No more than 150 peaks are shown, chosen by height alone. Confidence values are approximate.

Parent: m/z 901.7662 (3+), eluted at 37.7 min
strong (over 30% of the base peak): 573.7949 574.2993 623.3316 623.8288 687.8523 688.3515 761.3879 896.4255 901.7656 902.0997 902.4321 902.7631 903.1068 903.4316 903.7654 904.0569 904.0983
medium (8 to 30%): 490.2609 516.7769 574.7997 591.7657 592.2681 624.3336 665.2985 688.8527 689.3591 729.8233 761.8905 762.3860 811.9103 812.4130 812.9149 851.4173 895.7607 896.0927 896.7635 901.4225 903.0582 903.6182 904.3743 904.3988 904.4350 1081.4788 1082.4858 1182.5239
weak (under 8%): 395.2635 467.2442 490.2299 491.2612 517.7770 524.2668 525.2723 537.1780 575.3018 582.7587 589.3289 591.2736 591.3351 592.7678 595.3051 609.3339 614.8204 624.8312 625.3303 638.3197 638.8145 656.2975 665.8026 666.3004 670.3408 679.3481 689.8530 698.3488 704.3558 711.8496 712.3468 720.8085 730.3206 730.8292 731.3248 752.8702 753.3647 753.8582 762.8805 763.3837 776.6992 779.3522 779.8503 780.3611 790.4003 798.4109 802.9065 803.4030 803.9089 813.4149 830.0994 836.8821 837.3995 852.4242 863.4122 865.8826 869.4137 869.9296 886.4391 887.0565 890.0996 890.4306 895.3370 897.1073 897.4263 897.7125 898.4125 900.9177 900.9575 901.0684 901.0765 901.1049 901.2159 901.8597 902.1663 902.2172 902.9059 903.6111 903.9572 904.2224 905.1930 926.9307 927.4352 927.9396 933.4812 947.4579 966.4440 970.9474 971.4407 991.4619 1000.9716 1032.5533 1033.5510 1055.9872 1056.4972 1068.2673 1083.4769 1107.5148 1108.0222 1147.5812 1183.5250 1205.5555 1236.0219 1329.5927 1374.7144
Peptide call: VPVVGGHSEAVNVEFTN(+0.98)DFDVSEVR, almost certain
Formula: C118H179N31O42; Precursor error: -2.1 ppm; Explained intensity: 67%; Bond coverage: 13 of 24; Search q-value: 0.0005; Precursor neutral mass: 2702.277 Da
Peak annotations: 395.2635 [b4] | 467.2442 [b10^2] | 490.2299 [NVEF internal] | 490.2609 [y4] | 491.2612 [y4 iso1] | 516.7769 [b11^2] | 573.7949 [b12^2] | 574.2993 [b12^2 iso1] | 574.7997 [b12^2 iso2] | 575.3018 [b12^2 iso3] | 582.7587 [y10-H2O^2] | 589.3289 [y5] | 591.7657 [y10^2] | 614.8204 [b13-NH3^2] | 623.3316 [b13^2] | 623.8288 [b13^2 iso1] | 624.3336 [b13^2 iso2] | 624.8312 [b13^2 iso3] | 656.2975 [y11-H2O^2] | 665.2985 [y11^2] | 665.8026 [y11^2 iso1] | 666.3004 [y11^2 iso2] | 679.3481 [b14-NH3^2] | 687.8523 [b14^2] | 688.3515 [b14^2 iso1] | 688.8527 [b14^2 iso2] | 689.3591 [b14^2 iso3] | 704.3558 [y6] | 720.8085 [y12-H2O^2] | 729.8233 [y12^2] | 730.3206 [y12^2 iso1] | 752.8702 [b15-NH3^2] | 761.3879 [b15^2] | 761.8905 [b15^2 iso1] | 762.3860 [b15^2 iso2] | 779.3522 [y13^2] | 779.8503 [y13^2 iso1] | 802.9065 [b16-H2O^2] | 803.4030 [b16-H2O^2 iso1] | 803.9089 [b16-H2O^2 iso2] | 811.9103 [b16^2] | 812.4130 [b16^2 iso1] | 812.9149 [b16^2 iso2] | 813.4149 [b16^2 iso3] | 851.4173 [y7] | 852.4242 [y7 iso1] | 869.4137 [b17^2] | 895.7607 [p-H2O^3] | 896.0927 [p-H2O^3 iso1] | 896.4255 [p-H2O^3 iso2] | 896.7635 [p-H2O^3 iso3] | 901.7656 [p^3] | 902.0997 [p^3 iso1] | 902.4321 [p^3 iso2] | 902.7631 [p^3 iso3] | 926.9307 [b18^2] | 933.4812 [b10] | 966.4440 [y8] | 991.4619 [b19-H2O^2] | 1032.5533 [b11] | 1081.4788 [y9] | 1082.4858 [y9 iso1] | 1107.5148 [b21^2] | 1108.0222 [b21^2 iso1] | 1182.5239 [y10] | 1183.5250 [y10 iso1] | 1329.5927 [y11] | 1374.7144 [b14]

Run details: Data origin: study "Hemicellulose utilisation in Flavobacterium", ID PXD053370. Biological source: Flavobacterium sp. F52. Sample details: strain: DSM2064 (UW101); material: whole cells; medium: minimal A medium with glucose. The proteins were cleaved with trypsin. Instrument = Orbitrap Fusion.